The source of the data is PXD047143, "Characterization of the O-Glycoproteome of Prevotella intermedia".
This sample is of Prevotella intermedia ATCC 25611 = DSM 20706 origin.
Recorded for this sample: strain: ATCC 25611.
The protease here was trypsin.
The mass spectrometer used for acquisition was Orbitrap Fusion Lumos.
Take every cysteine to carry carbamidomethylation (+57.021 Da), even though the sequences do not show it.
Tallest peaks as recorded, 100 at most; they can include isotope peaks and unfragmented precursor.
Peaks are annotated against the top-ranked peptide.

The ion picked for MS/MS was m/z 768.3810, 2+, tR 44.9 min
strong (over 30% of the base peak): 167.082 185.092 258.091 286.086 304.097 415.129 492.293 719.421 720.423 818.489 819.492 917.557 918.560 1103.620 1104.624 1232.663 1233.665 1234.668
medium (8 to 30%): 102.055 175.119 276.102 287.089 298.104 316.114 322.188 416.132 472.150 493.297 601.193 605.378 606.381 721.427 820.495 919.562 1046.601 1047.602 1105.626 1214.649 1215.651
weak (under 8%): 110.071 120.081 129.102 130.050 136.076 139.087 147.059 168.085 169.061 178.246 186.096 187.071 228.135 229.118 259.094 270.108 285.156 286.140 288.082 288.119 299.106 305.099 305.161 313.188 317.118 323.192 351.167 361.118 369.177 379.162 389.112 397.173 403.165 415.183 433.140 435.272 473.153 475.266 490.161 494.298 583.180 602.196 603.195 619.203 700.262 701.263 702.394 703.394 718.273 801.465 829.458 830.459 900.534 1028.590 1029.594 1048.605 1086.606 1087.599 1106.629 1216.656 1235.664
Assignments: nothing assigned
Ranking: no reliable match
Neutral mass: 1534.747 Da